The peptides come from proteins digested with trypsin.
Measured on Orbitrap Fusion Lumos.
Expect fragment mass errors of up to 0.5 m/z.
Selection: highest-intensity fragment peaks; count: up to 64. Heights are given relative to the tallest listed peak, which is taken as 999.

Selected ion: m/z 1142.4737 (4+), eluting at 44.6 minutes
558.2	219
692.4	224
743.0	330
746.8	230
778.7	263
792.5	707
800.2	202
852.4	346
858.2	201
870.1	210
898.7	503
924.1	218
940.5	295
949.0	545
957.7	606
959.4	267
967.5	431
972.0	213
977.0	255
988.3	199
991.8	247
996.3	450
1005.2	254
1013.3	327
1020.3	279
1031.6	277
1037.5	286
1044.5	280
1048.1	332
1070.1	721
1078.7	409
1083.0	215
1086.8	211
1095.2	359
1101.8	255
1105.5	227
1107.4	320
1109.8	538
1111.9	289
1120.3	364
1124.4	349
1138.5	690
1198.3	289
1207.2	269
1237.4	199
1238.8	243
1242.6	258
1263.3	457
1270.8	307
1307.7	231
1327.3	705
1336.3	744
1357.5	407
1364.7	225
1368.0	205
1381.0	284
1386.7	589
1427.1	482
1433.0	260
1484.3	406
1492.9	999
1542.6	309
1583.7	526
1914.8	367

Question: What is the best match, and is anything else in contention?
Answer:
1. MC[+57.0215]HESLGHRESC[+57.0215]VPDTPC[+57.0215]LEEQPDC[+57.0215]GKDFQC[+57.0215]DSGQC[+57.0215]IK (confidence 99%)

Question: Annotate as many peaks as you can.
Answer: y(6) at 692.4 | y(8) at 967.5 | y(9) at 1095.2 | y(10) at 1242.6 | y(11) at 1357.5 | y(13) at 1542.6 | y(16) at 1914.8 | y(18)^2 at 1086.8 | y(20)^2 at 1207.2 | y(22)^2 at 1336.3 | y(23)^2 at 1386.7 | y(25)^2 at 1492.9 | y(32)^3 at 1270.8 | b(4) at 558.2 | b(10) at 1237.4 | b(12)^2 at 743.0 | b(13) at 1583.7 | b(13)^2 at 792.5 | b(15)^2 at 898.7 | b(16)^2 at 949.0 | b(21)^2 at 1263.3 | b(22)^2 at 1327.3 | b(24)^2 at 1433.0 | b(20)^2 or y(20)-H2O^2 at 1198.3

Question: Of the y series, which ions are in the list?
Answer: y6, y8, y9, y10, y11, y13, y16, y18, y20, y22, y23, y25 and y32.